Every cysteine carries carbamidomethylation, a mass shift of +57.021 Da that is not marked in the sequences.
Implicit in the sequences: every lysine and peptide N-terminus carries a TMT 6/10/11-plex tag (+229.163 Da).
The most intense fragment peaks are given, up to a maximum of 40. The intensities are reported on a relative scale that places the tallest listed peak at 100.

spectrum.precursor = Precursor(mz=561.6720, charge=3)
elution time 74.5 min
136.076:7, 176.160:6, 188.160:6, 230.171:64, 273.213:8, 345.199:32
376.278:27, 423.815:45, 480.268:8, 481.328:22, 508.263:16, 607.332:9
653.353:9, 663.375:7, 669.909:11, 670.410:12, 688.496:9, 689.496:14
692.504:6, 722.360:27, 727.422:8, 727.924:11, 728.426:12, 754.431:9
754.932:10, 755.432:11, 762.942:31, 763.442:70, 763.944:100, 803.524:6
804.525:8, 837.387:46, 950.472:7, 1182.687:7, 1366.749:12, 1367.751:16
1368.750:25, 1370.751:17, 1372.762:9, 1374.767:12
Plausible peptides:
  DYVDDIKK (secure)
Formula: C68[13C]12H130N13[15N]3O22
Precursor error: +4.9 ppm
Share of listed intensity explained: 43%
Cleavages seen: 7 of 7
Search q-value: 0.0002
Protein: Putative transcriptional regulator (Dhaf_4703, B8FXU7)
Protein positions: 14-21
Organism: Desulfitobacterium hafniense
Measured neutral mass: 1681.994 Da
Residues whose order the peaks leave open: none
Peak labels: 230.171 intact tag; 837.387 b5; 423.815 y3^2+; 345.199 b1; 722.360 b4; 376.278 y1; 481.328 y4^2+; 508.263 b2; 670.410 y7^2+ 13C; 669.909 y7^2+; 607.332 b3; 480.268 a2; 136.076 imm(Y); 950.472 b6

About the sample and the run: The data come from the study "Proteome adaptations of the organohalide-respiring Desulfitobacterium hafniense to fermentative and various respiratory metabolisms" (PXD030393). Sample: Desulfitobacterium hafniense DCB-2. Experimental condition: strain: DCB-2; material: cells; extract: OFF-Gel peptide fraction; fraction: 02. Cleavage enzyme: trypsin. Spectra were acquired by HCD fragmentation; the instrument was Orbitrap Fusion Lumos.